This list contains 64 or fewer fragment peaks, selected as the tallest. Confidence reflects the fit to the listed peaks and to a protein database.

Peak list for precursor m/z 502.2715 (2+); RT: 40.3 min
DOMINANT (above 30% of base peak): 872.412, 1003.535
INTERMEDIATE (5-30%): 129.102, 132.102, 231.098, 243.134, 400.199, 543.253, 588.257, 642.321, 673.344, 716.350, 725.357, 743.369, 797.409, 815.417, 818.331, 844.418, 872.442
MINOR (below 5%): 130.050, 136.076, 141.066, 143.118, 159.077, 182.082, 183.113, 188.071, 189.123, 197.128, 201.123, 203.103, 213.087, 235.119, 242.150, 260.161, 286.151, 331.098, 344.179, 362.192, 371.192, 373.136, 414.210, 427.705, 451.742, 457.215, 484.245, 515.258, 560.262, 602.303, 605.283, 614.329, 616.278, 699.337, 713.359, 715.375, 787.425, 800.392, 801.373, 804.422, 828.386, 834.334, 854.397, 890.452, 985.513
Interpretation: RENGMKVGL
How sure: near certain
Next best: none
Formula: C41H74N14O13S
Calculated monoisotopic mass: 1002.5280 Da
Mass error: +0.4 ppm
Explained intensity: 40%
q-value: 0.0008
Identified fragments:
ion	m/z
y1	132.102
y2	189.123
b2	286.151
b3	400.199
b4	457.215
a5	560.262
b5	588.257
b6	716.350
a7	787.425
b7-H2O	797.409
b7	815.417
b8	872.442
p	1003.535

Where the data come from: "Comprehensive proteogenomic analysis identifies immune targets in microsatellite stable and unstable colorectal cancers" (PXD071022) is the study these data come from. The sample analysed here came from Homo sapiens. Conditions of this sample: material: primary tumor tissue (colon); clinical group: colorectal adenocarcinoma; extract: HLA class I peptides (W6/32 immunoprecipitation). No digest: the peptides were measured without adding a protease. The instrument used was Orbitrap Ascend.